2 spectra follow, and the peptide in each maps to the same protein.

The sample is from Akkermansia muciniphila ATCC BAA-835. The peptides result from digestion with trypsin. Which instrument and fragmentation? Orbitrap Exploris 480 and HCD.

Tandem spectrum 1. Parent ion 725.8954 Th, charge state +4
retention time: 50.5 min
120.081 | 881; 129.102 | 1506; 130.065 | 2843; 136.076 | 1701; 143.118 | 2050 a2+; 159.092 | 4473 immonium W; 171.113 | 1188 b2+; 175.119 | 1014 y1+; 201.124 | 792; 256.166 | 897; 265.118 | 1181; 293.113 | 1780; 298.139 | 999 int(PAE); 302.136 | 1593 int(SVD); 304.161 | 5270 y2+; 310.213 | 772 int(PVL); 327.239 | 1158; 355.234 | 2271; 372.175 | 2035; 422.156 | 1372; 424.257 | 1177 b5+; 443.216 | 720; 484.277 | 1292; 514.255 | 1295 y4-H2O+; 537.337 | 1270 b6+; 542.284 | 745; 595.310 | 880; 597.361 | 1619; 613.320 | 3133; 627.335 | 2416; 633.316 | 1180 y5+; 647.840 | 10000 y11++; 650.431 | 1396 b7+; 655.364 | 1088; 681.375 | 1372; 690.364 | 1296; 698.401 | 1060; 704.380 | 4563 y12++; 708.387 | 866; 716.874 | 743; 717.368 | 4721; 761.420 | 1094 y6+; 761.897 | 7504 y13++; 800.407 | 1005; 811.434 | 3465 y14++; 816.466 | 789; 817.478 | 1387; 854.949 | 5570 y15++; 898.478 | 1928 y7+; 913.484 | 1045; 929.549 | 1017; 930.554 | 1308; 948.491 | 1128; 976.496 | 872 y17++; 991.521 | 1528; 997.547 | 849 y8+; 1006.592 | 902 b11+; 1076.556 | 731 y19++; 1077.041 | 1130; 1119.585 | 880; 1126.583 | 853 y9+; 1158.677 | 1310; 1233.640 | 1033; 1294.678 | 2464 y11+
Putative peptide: GLGPVLIVAEGWSVDLPAEVHKTLDER [confident]

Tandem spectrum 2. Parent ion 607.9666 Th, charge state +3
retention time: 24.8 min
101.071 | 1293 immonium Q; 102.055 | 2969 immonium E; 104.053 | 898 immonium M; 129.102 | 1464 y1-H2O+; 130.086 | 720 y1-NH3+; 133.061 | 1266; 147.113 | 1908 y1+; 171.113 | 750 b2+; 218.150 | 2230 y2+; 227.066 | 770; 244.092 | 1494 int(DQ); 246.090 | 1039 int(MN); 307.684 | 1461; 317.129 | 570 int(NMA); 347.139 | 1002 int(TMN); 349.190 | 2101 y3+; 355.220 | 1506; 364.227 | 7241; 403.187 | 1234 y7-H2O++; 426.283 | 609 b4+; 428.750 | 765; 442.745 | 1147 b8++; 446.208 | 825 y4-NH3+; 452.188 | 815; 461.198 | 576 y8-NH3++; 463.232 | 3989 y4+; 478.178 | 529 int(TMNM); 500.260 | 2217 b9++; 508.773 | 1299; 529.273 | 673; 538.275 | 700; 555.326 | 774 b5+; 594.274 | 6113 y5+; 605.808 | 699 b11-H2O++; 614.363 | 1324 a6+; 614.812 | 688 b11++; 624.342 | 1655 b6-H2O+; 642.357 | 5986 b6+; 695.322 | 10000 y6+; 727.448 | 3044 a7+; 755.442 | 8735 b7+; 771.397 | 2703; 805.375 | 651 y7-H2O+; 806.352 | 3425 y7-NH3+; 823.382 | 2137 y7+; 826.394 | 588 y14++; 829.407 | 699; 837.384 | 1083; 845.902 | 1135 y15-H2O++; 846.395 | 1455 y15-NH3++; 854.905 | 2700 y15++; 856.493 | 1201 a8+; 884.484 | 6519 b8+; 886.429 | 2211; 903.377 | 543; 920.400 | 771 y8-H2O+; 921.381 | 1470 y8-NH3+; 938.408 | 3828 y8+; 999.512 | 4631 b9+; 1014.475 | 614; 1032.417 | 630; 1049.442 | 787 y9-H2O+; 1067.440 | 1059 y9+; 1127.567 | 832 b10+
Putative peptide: LGVRESLEDQTMNMAK [confident]

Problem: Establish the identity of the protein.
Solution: L-fucose isomerase (fucI, B2UN39).

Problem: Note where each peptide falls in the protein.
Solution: LGVRESLEDQTMNMAK (19-34), GLGPVLIVAEGWSVDLPAEVHKTLDER (467-493).

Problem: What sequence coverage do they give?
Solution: A total of 43 of 592 residues (7%).